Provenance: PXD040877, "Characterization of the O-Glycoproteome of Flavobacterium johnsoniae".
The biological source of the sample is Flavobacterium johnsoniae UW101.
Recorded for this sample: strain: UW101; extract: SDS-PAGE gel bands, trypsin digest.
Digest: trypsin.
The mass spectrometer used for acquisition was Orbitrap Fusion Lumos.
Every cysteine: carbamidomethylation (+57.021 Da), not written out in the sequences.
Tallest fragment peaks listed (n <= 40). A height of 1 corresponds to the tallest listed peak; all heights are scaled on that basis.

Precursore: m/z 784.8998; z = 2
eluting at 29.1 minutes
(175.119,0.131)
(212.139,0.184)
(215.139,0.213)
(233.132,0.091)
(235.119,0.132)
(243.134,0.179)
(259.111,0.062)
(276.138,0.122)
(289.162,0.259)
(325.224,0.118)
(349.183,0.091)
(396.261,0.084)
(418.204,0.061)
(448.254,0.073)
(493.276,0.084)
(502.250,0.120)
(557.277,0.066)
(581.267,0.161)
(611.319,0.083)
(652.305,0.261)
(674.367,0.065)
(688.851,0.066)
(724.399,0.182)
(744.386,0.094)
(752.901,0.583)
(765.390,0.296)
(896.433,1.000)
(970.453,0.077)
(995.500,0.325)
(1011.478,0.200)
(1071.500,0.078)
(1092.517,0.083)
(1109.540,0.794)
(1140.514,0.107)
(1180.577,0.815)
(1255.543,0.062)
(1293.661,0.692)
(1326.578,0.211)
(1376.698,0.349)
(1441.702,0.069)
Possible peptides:
1) KM(+15.99)IANVMLAYENR: 0.99
Modified residues: oxidation on M2
Formula: C67H113N19O20S2
Calculated mass: 1567.7851 Da
Precursor error: -0.0 ppm
Share of listed intensity explained: 74%
Bonds covered: 11 of 12
Source protein: PgPepO oligopeptidase peptidase family M13 (Fjoh_0959, A5FLC8)
Taxon: Flavobacterium johnsoniae
Measured neutral mass: 1567.785 Da
Stretches of unproven order: K1-M2
Peaks accounted for:
(175.119,0.131) "y1"
(212.139,0.184) "b2-CH4SO"
(215.139,0.213) "unknown"
(233.132,0.091) "unknown"
(235.119,0.132) "unknown"
(243.134,0.179) "unknown"
(259.111,0.062) "b2-NH3"
(276.138,0.122) "b2"
(289.162,0.259) "y2"
(325.224,0.118) "b3-CH4SO"
(349.183,0.091) "unknown"
(396.261,0.084) "b4-CH4SO"
(418.204,0.061) "y3"
(448.254,0.073) "unknown"
(493.276,0.084) "unknown"
(502.250,0.120) "unknown"
(557.277,0.066) "b5-NH3"
(581.267,0.161) "y4"
(611.319,0.083) "unknown"
(652.305,0.261) "y5"
(674.367,0.065) "unknown"
(688.851,0.066) "unknown"
(724.399,0.182) "unknown"
(744.386,0.094) "unknown"
(752.901,0.583) "p-CH4SO++"
(765.390,0.296) "y6"
(896.433,1.000) "y7"
(970.453,0.077) "unknown"
(995.500,0.325) "y8"
(1011.478,0.200) "unknown"
(1071.500,0.078) "unknown"
(1092.517,0.083) "y9-NH3"
(1109.540,0.794) "y9"
(1140.514,0.107) "unknown"
(1180.577,0.815) "y10"
(1255.543,0.062) "unknown"
(1293.661,0.692) "y11"
(1326.578,0.211) "unknown"
(1376.698,0.349) "y12-CH4SO"
(1441.702,0.069) "unknown"
Probable co-eluting peptide: IEADEDGDLYVSSR [z=2] - b2 243.134, y3 349.183, y4 448.254, y5 611.319, y6 724.399, y9 1011.478, y10 1140.514, y11 1255.543, y12 1326.578